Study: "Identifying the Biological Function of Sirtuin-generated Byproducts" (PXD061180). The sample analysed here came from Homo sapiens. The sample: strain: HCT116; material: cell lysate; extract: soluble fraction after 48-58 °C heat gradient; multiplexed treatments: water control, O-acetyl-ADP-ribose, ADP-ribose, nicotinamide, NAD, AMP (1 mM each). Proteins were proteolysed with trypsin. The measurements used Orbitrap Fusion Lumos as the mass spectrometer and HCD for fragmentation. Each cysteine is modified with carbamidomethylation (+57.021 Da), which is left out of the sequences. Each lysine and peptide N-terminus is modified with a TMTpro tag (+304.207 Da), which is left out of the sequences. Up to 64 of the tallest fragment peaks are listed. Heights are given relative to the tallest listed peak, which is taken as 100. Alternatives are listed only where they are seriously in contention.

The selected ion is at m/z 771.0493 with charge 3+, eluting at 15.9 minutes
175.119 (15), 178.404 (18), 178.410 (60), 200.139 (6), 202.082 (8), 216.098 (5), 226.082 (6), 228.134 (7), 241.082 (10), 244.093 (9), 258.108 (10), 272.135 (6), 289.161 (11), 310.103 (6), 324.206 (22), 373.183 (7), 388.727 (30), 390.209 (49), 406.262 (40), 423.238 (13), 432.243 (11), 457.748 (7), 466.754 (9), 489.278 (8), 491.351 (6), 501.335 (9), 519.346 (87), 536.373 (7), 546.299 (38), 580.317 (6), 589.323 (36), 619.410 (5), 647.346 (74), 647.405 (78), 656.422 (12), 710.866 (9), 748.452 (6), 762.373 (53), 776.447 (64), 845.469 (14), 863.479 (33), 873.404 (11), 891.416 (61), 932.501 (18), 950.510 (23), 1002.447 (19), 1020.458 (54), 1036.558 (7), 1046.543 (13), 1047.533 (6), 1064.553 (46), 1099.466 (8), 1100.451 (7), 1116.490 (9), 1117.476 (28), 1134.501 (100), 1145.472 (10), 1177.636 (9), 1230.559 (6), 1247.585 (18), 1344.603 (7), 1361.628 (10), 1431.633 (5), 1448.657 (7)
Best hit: TIQESSNLNEEDTGVTNR
Probability: 99%
Chemical formula: C87[13C]7H156N26[15N]2O39; Calculated mass: 2310.1260 Da; Precursor mass error: +0.0 ppm; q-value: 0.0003; Species: Homo sapiens; Residues the ladder does not order: none
What each peak is:
y1: 175.119
int(NL-CO): 200.139
int(SN): 202.082
int(TN): 216.098
int(NE-H2O): 226.082
int(NL): 228.134
int(NE): 244.093
int(QE): 258.108
y2-NH3: 272.135
y2: 289.161
y3-NH3: 373.183
y3: 390.209
b1: 406.262
y4: 489.278
a2: 491.351
b2-H2O: 501.335
b2: 519.346
y5: 546.299
a3: 619.410
y6: 647.346
b3: 647.405
a4: 748.452
y7: 762.373
b4: 776.447
b5-H2O: 845.469
b5: 863.479
y8-H2O: 873.404
y8: 891.416
b6-H2O: 932.501
b6: 950.510
y9-H2O: 1002.447
y9: 1020.458
a7: 1036.558
b7-H2O: 1046.543
b7-NH3: 1047.533
b7: 1064.553
y10-H2O: 1116.490
y10-NH3: 1117.476
y10: 1134.501
b8: 1177.636
y11-NH3: 1230.559
y11: 1247.585
y12-NH3: 1344.603
y12: 1361.628
y13-NH3: 1431.633
y13: 1448.657